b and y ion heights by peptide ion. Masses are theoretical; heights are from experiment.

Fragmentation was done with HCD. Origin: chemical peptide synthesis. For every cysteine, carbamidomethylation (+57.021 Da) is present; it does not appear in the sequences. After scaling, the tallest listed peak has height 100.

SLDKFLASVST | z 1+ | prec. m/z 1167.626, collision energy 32
201.123, 16.0 = b2
207.098, 1.0 = y2
316.150, 16.0 = b3
444.245, 33.0 = b4
591.314, 100.0 = b5
704.398, 55.0 = b6
724.388, 2.0 = y7
775.435, 40.0 = b7
852.483, 5.0 = y8
862.467, 20.0 = b8
961.535, 15.0 = b9
967.509, 2.0 = y9
1048.567, 6.0 = b10

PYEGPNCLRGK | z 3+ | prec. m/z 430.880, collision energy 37
147.113, 6.0 = y1
204.134, 18.0 = y2
237.163, 2.0 = y4^2
261.123, 57.0 = b2
317.179, 7.0 = y5^2
360.235, 43.0 = y3
374.200, 3.0 = y6^2
390.166, 20.0 = b3
422.727, 46.0 = y7^2
447.187, 67.0 = b4
451.237, 42.0 = y8^2
473.319, 69.0 = y4
515.759, 5.0 = y9^2
544.253, 6.0 = b9^2
597.290, 1.0 = y10^2
633.350, 100.0 = y5
658.283, 2.0 = b6
747.393, 80.0 = y6
844.446, 25.0 = y7
901.467, 68.0 = y8
1030.510, 14.0 = y9

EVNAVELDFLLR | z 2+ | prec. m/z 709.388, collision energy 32
175.119, 11.0 = y1
229.118, 16.0 = b2
288.203, 6.0 = y2
343.161, 22.0 = b3
401.287, 6.0 = y3
414.198, 25.0 = b4
513.267, 3.0 = b5
548.355, 28.0 = y4
642.309, 2.0 = b6
663.382, 20.0 = y5
776.466, 34.0 = y6
905.509, 100.0 = y7
1004.578, 54.0 = y8
1075.615, 20.0 = y9
1189.658, 28.0 = y10

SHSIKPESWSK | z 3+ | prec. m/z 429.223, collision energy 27
147.113, 15.0 = y1
225.098, 100.0 = b2
234.145, 10.0 = y2
277.158, 2.0 = b5^2
312.130, 22.0 = b3
325.685, 4.0 = b6^2
367.179, 51.0 = y6^2
390.206, 4.0 = b7^2
420.224, 5.0 = y3
425.214, 10.0 = b4
431.227, 27.0 = y7^2
433.722, 3.0 = b8^2
487.769, 4.0 = y8^2
507.256, 19.0 = y4
526.762, 6.0 = b9^2
531.285, 81.0 = y9^2
553.309, 4.0 = b5
570.278, 6.0 = b10^2
599.814, 4.0 = y10^2
636.299, 12.0 = y5
733.352, 69.0 = y6
861.446, 11.0 = y7
866.437, 2.0 = b8

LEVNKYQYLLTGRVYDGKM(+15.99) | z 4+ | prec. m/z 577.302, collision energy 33
166.053, 80.0 = y1
243.134, 100.0 = b2
294.148, 7.0 = y2
351.170, 33.0 = y3
438.235, 5.0 = b7^2
442.718, 4.0 = y7^2
466.197, 17.0 = y4
471.229, 8.0 = y8^2
521.753, 28.0 = y9^2
578.295, 56.0 = y10^2
617.654, 14.0 = y15^3
629.260, 10.0 = y5
634.837, 26.0 = y11^2
655.668, 25.0 = y16^3
688.691, 36.0 = y17^3
714.385, 5.0 = b18^3
716.369, 25.0 = y12^2
731.705, 22.0 = y18^3
747.404, 5.0 = b6
780.398, 15.0 = y13^2
861.930, 28.0 = y14^2
875.462, 6.0 = b7
884.429, 9.0 = y7
925.977, 7.0 = y15^2
1038.526, 10.0 = b8
1042.499, 8.0 = y9
1155.583, 8.0 = y10

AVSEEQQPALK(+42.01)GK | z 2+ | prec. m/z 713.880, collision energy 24
147.113, 2.0 = y1
171.113, 12.0 = b2
204.134, 31.0 = y2
258.145, 6.0 = b3
374.240, 23.0 = y3
387.187, 4.0 = b4
456.269, 2.0 = y8^2
487.324, 8.0 = y4
516.230, 9.0 = b5
520.790, 4.0 = y9^2
558.361, 3.0 = y5
585.312, 3.0 = y10^2
628.828, 30.0 = y11^2
644.289, 11.0 = b6
655.414, 100.0 = y6
678.362, 2.0 = y12^2
772.347, 25.0 = b7
783.472, 20.0 = y7
869.400, 1.0 = b8
911.531, 19.0 = y8
940.437, 3.0 = b9
1040.573, 16.0 = y9
1053.521, 10.0 = b10
1169.616, 6.0 = y10
1223.627, 12.0 = b11
1256.648, 17.0 = y11

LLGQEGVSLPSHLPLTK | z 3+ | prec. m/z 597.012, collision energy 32
147.113, 9.0 = y1
227.175, 35.0 = b2
248.160, 11.0 = y2
284.197, 5.0 = b3
354.724, 3.0 = y6^2
361.245, 2.0 = y3
398.240, 2.0 = y7^2
412.255, 3.0 = b4
446.766, 32.0 = y8^2
458.297, 55.0 = y4
503.308, 5.0 = y9^2
541.298, 2.0 = b5
546.824, 11.0 = y10^2
571.381, 10.0 = y5
596.358, 7.0 = y11^2
624.869, 22.0 = y12^2
689.390, 21.0 = y13^2
697.388, 2.0 = b7
708.440, 7.0 = y6
753.420, 3.0 = y14^2
781.930, 54.0 = y15^2
784.420, 2.0 = b8
795.472, 8.0 = y7
838.473, 13.0 = y16^2
892.525, 100.0 = y8
1005.609, 13.0 = y9
1092.641, 39.0 = y10
1191.710, 4.0 = y11
1218.648, 1.0 = b12
1248.731, 10.0 = y12
1377.774, 7.0 = y13

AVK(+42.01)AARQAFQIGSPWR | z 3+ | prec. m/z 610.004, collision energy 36
171.113, 30.0 = b2
175.119, 34.0 = y1
242.150, 6.0 = b5^2
341.218, 19.0 = b3
358.198, 15.0 = y6^2
384.230, 23.0 = b7^2
419.748, 5.0 = b8^2
458.251, 25.0 = y3
545.283, 8.0 = y4
602.305, 100.0 = y5
708.878, 16.0 = y12^2
715.389, 61.0 = y6
744.397, 70.0 = y13^2
829.450, 88.0 = y14^2
838.489, 37.0 = b8
843.447, 26.0 = y7
985.558, 20.0 = b9
990.516, 8.0 = y8
1113.616, 22.0 = b10
1189.611, 6.0 = y10

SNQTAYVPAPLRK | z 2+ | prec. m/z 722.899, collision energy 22
147.113, 3.0 = y1
202.082, 4.0 = b2
303.214, 1.0 = y2
330.141, 9.0 = b3
431.188, 10.0 = b4
502.226, 11.0 = b5
513.351, 9.0 = y4
558.332, 2.0 = y10^2
584.388, 2.0 = y5
622.362, 10.0 = y11^2
649.846, 3.0 = b12^2
665.289, 15.0 = b6
679.383, 3.0 = y12^2
681.441, 100.0 = y6
764.357, 22.0 = b7
780.509, 23.0 = y7
932.447, 3.0 = b9
943.572, 30.0 = y8
1014.609, 14.0 = y9
1115.657, 12.0 = y10
1243.716, 2.0 = y11
1298.685, 2.0 = b12

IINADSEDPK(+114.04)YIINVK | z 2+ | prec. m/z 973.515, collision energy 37
147.113, 43.0 = y1
227.175, 96.0 = b2
246.181, 38.0 = y2
341.218, 95.0 = b3
360.224, 81.0 = y3
412.255, 13.0 = b4
473.308, 81.0 = y4
527.282, 9.0 = b5
544.827, 39.0 = y8^2
586.392, 48.0 = y5
749.456, 45.0 = y6
858.384, 9.0 = b8
991.594, 8.0 = y7
1088.646, 100.0 = y8
1203.673, 17.0 = y9
1419.748, 6.0 = y11

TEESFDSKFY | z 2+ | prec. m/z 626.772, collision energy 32
182.081, 25.0 = y1
231.098, 100.0 = b2
329.150, 17.0 = y2
330.155, 2.0 = y5^2
360.140, 16.0 = b3
403.690, 1.0 = y6^2
447.172, 6.0 = b4
457.245, 16.0 = y3
544.277, 19.0 = y4
659.304, 16.0 = y5
709.268, 2.0 = b6
806.372, 11.0 = y6
893.404, 13.0 = y7
924.395, 2.0 = b8
1022.447, 16.0 = y8
1071.463, 3.0 = b9

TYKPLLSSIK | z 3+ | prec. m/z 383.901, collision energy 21
147.113, 9.0 = y1
217.634, 7.0 = y4^2
260.197, 5.0 = y2
265.118, 8.0 = b2
274.176, 7.0 = y5^2
302.179, 6.0 = b5^2
347.229, 13.0 = y3
358.721, 9.0 = b6^2
379.245, 6.0 = y7^2
393.213, 2.0 = b3
402.237, 2.0 = b7^2
434.261, 100.0 = y4
443.292, 46.0 = y8^2
490.266, 2.0 = b4
524.824, 29.0 = y9^2
547.345, 28.0 = y5
603.350, 38.0 = b5
660.429, 2.0 = y6
716.434, 5.0 = b6
757.482, 34.0 = y7
890.498, 1.0 = b8